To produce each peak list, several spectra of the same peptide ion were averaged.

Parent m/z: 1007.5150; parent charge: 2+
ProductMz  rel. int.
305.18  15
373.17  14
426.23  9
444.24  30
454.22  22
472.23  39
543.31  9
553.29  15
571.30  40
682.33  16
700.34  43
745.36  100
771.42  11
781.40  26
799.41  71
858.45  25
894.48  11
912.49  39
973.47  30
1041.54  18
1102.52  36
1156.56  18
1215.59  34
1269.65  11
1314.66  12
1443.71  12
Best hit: SLDGVVEVIEDIPDEVSAK (confident)
PTMs: none; Formula: C87H144N20O34; Theoretical neutral mass: 2013.0154 Da; Matched intensity: 99%; Order not shown by the fragments: S1-G4, P13-V16, S17-K19
Ions assigned:
745.36  y7
799.41  b8
700.34  b7
571.30  b6
912.49  b9
472.23  b5
1102.52  y10
1215.59  y11
444.24  a5
973.47  y9
781.40  b8-H2O
858.45  y8
454.22  b5-H2O
1041.54  b10
1156.56  b11
682.33  b7-H2O
553.29  b6-H2O
305.18  y3
373.17  b4
1443.71  y13
1314.66  y12
894.48  b9-H2O
771.42  a8
1269.65  b12
543.31  a6

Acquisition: organism=Zea mays. Precursors were fragmented using CID.